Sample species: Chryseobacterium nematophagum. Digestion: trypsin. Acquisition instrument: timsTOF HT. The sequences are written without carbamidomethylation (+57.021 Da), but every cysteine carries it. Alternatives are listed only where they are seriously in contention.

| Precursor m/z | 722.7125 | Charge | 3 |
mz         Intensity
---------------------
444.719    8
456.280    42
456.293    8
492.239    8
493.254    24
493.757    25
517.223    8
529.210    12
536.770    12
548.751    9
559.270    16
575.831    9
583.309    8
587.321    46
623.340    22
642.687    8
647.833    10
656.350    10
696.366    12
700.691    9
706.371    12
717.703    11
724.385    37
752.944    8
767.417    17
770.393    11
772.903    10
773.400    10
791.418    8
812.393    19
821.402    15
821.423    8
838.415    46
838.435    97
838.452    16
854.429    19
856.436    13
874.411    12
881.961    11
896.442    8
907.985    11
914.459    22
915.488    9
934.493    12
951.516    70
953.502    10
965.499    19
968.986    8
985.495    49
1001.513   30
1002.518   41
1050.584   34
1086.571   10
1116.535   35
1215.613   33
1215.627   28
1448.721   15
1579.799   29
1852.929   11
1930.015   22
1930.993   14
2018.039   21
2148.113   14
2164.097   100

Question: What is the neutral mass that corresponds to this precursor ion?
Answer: Take the m/z, subtract 1.00728, multiply what remains by 3, and you get 2165.116 Da.

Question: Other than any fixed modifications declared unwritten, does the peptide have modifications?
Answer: No reportable modification.

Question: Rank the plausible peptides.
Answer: DKVIMPTEAMVLNTFESIK
Probability correct: 99%

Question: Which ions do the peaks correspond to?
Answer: {"b4+": 456.280, "b9++": 493.254, "b9++ iso1": 493.757, "b5+": 587.321, "y5+": 623.340, "b12-NH3++": 656.350, "y6-H2O+": 706.371, "y6+": 724.385, "b7-H2O+": 767.417, "y7-NH3+": 821.402, "y7+": 838.435, "b8-H2O+": 896.442, "b8+": 914.459, "y8-NH3+": 934.493, "y8+": 951.516, "y17-NH3++": 953.502, "b9+": 985.495, "b18-H2O++": 1001.513, "y9+": 1050.584, "b10+": 1116.535, "b11+": 1215.613, "y14+": 1579.799}

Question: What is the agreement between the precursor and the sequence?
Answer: The mass error is +2.1 ppm, as the calculated m/z is 722.7110.

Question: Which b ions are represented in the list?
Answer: b4, b5, b8, b9, b10 and b11.

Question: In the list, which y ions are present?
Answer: y5, y6, y7, y8, y9 and y14.